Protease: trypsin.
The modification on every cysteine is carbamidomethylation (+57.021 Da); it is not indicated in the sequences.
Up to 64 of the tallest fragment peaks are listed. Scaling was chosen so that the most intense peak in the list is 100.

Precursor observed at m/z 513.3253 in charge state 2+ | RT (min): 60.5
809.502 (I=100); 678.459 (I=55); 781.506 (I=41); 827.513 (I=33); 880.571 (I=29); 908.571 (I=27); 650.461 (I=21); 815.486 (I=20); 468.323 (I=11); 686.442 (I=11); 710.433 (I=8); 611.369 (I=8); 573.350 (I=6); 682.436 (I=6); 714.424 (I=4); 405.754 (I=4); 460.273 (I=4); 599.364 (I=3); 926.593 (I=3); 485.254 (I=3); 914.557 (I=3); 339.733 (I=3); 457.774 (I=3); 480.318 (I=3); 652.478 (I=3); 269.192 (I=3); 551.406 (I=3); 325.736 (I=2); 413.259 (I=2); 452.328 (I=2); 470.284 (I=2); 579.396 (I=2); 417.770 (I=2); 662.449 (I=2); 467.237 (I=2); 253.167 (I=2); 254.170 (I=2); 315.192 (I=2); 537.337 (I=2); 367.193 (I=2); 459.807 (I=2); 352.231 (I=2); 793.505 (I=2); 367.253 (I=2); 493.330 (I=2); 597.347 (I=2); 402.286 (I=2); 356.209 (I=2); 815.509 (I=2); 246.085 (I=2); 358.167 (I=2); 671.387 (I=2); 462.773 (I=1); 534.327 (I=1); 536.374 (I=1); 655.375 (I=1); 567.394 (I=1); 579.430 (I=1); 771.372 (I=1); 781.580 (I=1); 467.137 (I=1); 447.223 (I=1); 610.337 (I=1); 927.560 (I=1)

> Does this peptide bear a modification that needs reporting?
No, none to report.

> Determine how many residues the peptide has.
Residues: 9.

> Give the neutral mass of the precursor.
Take the m/z, subtract 1.00728, multiply what remains by 2, and you get 1024.636 Da.

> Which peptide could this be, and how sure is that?
#1 VVLRPLMVV, 99%

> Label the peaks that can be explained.
339.733 b6^2 | 405.754 y7-17^2 | 468.323 b4 | 678.459 b6 | 714.424 y6 | 781.506 a7 | 809.502 b7 | 827.513 y7 | 880.571 a8 | 908.571 b8 | 926.593 y8

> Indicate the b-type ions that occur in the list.
b4, b6, b7 and b8.

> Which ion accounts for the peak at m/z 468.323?
m/z: 468.323 | Ion: b4 | Description: the first 4 residues (VVLR), charge 1+